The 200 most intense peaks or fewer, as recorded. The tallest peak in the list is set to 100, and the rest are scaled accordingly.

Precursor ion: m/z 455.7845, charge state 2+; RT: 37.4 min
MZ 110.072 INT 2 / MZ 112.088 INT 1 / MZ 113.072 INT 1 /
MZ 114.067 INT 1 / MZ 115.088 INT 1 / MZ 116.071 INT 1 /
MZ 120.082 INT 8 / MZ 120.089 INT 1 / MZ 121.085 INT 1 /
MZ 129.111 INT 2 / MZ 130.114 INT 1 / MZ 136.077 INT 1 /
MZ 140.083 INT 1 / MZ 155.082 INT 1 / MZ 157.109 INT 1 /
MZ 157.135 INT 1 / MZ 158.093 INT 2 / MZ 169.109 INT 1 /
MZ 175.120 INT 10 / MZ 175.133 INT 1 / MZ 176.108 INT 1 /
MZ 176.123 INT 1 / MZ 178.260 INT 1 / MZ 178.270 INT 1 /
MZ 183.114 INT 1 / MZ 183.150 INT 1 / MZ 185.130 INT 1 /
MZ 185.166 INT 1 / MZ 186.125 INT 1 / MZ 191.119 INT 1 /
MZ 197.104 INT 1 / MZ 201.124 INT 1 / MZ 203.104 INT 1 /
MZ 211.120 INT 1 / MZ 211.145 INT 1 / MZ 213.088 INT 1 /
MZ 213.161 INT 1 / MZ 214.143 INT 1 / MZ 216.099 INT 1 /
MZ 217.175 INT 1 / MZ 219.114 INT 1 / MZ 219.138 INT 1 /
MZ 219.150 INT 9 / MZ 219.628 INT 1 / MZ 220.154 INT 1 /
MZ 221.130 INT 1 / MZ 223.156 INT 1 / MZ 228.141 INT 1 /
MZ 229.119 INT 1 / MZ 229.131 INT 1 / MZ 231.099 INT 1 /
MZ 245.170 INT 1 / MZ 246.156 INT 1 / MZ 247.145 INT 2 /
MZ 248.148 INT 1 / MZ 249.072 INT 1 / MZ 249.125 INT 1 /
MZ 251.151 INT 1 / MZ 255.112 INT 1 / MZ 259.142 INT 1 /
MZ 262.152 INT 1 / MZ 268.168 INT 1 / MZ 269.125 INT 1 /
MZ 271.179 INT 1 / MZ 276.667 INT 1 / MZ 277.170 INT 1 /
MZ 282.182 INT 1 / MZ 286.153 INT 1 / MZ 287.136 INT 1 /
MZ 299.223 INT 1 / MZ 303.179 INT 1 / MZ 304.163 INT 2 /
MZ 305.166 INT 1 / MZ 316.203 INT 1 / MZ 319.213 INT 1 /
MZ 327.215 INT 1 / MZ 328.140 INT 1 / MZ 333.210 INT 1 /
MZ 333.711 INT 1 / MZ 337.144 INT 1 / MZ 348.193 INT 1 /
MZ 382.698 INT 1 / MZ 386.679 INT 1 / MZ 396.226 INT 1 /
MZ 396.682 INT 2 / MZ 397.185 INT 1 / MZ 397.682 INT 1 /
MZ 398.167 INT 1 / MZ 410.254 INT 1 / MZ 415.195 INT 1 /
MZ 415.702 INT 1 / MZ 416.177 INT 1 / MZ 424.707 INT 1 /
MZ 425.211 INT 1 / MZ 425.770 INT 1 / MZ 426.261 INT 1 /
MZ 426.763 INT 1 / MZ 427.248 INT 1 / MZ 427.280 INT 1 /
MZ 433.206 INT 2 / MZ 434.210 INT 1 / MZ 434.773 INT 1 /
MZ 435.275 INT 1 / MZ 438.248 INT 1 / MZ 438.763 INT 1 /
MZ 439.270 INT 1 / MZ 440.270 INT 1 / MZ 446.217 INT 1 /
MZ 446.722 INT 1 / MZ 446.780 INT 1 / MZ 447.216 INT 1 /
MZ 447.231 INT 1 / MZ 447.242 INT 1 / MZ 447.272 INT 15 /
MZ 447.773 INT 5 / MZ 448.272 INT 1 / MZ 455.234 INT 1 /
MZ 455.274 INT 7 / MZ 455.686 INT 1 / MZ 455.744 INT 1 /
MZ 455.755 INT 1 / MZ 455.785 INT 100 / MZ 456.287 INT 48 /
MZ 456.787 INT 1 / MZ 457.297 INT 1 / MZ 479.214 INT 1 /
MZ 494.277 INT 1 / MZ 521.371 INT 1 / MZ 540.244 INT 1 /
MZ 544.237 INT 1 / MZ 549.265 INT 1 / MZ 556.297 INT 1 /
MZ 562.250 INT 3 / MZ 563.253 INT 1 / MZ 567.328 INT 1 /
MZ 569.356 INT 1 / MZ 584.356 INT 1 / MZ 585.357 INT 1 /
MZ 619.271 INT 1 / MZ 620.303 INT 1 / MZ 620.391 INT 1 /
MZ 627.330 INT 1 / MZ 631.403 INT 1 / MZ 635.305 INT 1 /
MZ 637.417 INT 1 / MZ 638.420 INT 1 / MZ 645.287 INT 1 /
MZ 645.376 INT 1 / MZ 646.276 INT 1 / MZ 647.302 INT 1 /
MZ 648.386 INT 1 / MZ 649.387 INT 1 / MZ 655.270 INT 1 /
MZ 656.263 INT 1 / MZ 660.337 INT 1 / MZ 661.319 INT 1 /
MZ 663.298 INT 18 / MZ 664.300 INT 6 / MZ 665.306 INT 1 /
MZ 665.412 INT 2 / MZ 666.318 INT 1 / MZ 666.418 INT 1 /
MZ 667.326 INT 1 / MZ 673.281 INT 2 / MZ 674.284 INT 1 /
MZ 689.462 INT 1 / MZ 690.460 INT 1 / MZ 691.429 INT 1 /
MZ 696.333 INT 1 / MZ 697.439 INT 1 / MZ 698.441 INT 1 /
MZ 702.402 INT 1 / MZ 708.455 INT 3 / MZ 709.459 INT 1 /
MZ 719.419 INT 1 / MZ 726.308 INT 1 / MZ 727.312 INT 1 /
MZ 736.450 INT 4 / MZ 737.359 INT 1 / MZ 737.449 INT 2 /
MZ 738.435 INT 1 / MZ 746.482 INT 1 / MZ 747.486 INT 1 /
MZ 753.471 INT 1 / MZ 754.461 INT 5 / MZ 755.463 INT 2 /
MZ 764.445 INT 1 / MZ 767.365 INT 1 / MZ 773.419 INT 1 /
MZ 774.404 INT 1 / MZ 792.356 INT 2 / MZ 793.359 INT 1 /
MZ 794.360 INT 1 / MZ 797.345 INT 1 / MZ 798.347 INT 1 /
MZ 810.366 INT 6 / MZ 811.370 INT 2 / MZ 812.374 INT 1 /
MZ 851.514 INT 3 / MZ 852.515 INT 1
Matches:
1) RGIQPLAR | 99%
Modified residues: none | Elemental formula: C39H71N15O10 | Calculated monoisotopic mass: 909.5508 Da | Error: +4.0 ppm | Bond coverage: 7 of 7 | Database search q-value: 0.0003 | Protein match: Beta-ketothiolase (phbAch, Q2K324) | Protein positions: 268-275 | Measured neutral mass: 909.554 Da | Order not shown by the fragments: none
Peak labels: R-NH3 immonium (112.088) | y1-H2O (157.109) | y1-NH3 (158.093) | y1 (175.120) | y1+i (176.123) | b2-NH3 (197.104) | b4-H2O^2 (219.138) | b4-NH3^2 (219.628) | b4^2 (228.141) | y2-NH3 (229.131) | y2 (246.156) | b5^2 (276.667) | b5^2+i (277.170) | internal-PLA (282.182) | a3 (299.223) | b3 (327.215) | b6^2 (333.210) | b6^2+i (333.711) | internal-GIQP (396.226) | b4-NH3 (438.248) | y4-NH3 (439.270) | y4-NH3+i (440.270) | p-H2O^2 (446.780) | p-NH3^2 (447.272) | p-NH3^2+i (447.773) | p-NH3^2+2i (448.272) | p^2 (455.785) | p^2+i (456.287) | p^2+2i (456.787) | y5-NH3 (567.328) | y5 (584.356) | y5+i (585.357) | a6 (637.417) | a6+i (638.420) | b6-NH3 (648.386) | b6-NH3+i (649.387) | b6 (665.412) | b6+i (666.418) | y6 (697.439) | y6+i (698.441) | a7 (708.455) | a7+i (709.459) | b7-NH3 (719.419) | b7 (736.450) | b7+i (737.449) | y7 (754.461) | y7+i (755.463)
Looks chimeric with: VFTEEER, 2+, precursor 455.22. Ions: b2 (247.145) | y2 (304.163) | b3 (348.193) | y3 (433.206) | y4 (562.250) | y5 (663.298) | y6 (810.366)

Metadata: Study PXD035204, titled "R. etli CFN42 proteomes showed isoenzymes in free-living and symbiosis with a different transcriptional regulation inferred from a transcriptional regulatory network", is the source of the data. Sample species: Rhizobium etli CFN 42. The sample: strain: CFN42; material: bacteroids from root nodules; setting: symbiosis with Phaseolus vulgaris; time: 18 days post-inoculation. Cleavage enzyme: trypsin. Measured on LTQ (HCD).